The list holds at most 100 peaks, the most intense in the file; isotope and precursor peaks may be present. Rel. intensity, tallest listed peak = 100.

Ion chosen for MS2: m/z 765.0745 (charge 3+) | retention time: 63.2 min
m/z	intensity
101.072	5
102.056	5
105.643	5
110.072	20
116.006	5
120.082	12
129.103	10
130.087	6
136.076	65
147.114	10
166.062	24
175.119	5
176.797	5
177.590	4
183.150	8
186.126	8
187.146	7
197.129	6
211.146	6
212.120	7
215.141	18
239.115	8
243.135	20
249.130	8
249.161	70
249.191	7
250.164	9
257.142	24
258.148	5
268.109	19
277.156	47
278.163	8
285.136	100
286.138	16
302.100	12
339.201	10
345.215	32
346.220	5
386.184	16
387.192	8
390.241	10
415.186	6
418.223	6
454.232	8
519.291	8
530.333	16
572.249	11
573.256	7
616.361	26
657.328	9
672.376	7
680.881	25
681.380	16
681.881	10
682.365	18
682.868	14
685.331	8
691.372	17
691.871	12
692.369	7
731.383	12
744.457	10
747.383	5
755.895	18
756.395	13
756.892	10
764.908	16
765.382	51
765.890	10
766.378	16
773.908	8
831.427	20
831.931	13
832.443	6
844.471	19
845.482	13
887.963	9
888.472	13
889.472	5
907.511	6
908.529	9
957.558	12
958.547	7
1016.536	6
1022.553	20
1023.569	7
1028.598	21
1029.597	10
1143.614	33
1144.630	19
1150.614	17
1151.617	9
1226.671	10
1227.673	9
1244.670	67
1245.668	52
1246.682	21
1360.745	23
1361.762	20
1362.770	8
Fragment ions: 147.114 (y1+ +K) | 345.215 (y3+ +PT) | 530.333 (y5+ +GK) | 744.457 (y7+ +TL) | 907.511 (y8+ +Y) | 1022.553 (y9+ +D) | 1150.614 (y10+ +Q) | 1360.745 (y12+ +PL) | 680.881 (y12++) | 773.908 (y14++ +GE) | 831.427 (y15++ +N[Deamidated]) | 887.963 (y16++ +L) | 277.156 (b2+ +LY) | 390.241 (b3+ +L) | 519.291 (b4+ +E) | 747.383 (b6+ +LN[Deamidated]) | 1143.614 (b10+) | 129.103 (y1-H2O+) | 130.087 (y1-NH3+) | 672.376 (y12-NH3++) | 249.161 (a2+) | 286.138 (int LN[Deamidated]G) | 302.100 (int N[Deamidated]GE) | 415.186 (int ELN[Deamidated]G) | 454.232 (int PLQD) | 101.072 (Imm-Q) | 102.056 (Imm-E) | 136.076 (Imm-Y) | 250.164 (a2+ iso1) | 346.220 (y3+ iso1) | 681.380 (y12++ iso1) | 681.881 (y12++ iso2) | 831.931 (y15++ iso1) | 888.472 (y16++ iso1) | 1151.617 (y10+ iso1)
Call: LYLELN[Deamidated]GEPLQDYTLGKPTK
Probability: 99%
Modified residues: deamidation on N6
Theoretical neutral mass: 2292.1889 Da
Matched intensity: 37%
Protein match: Mitochondrial hydrolase YKR070W (YKR070W, P36151)
Residues: 230-249
Protein's organism: Saccharomyces cerevisiae
Precursor neutral mass: 2292.202 Da

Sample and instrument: The biological source of the sample is Saccharomyces cerevisiae. Recorded for this sample: material: mitochondria; genotype: wild type; method: Orbitrap Exploris 480, DDA positive mode. The peptides come from proteins digested with trypsin. Frag. method: HCD.